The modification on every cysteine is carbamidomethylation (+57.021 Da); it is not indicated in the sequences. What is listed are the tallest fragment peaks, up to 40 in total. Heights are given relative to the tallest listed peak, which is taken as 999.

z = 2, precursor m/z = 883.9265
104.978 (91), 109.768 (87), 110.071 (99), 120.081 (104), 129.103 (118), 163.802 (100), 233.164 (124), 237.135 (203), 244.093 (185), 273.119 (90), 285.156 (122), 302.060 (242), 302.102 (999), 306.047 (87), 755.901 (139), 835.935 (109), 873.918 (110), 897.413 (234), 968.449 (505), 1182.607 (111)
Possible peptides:
  GINEGNTIASYEELEK, probability 90%
Modified residues: none
Theoretical neutral mass: 1765.8370 Da
Matched intensity: 31%
Bond coverage: 4 of 15
Observed mass: 1765.838 Da
Order not fixed by the main ion series: G1-N3, E4-N6, T7-I8, S10-K16
Peak annotations:
968.449 → y8
897.413 → y7
285.156 → b3
129.103 → y1-H2O
1182.607 → y10
273.119 → internal-GNT

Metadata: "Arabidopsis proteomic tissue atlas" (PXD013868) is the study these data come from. Organism of origin: Arabidopsis thaliana. Experimental condition: strain: Columbia-0; genotype: wild type. The proteins had been digested by trypsin. Spectra were acquired by HCD fragmentation; the instrument was Q Exactive HF.